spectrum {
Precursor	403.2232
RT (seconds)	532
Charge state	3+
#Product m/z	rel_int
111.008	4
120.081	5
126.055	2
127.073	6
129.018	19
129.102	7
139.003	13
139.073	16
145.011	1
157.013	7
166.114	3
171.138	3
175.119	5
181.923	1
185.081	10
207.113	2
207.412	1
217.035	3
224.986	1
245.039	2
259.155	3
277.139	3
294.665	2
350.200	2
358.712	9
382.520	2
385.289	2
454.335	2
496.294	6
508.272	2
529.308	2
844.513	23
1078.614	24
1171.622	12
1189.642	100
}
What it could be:
#1 ESFKKQERR 0.99
Mods: none | Formula: C51H86N18O16 | From protein: Oxysterol-binding protein-related protein 2 (OSBPL2, Q9H1P3) | Protein positions: 315-323 | Taxon: Homo sapiens | Measured neutral mass: 1206.648 Da
Peak assignments: 120.081 immonium F, 166.114 y2++, 175.119 y1, 294.665 y4++, 350.200 y5-NH3++, 358.712 y5++, 496.294 y7++, 508.272 b8-H2O++, 844.513 y6, 1078.614 y8

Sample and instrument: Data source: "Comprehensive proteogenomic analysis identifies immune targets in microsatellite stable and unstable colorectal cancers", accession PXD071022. organism=Homo sapiens. Sample details: material: primary tumor tissue (colon); clinical group: colorectal adenocarcinoma; extract: HLA class I peptides (W6/32 immunoprecipitation). Digestion enzyme: none used. For these measurements the instrument was Orbitrap Ascend.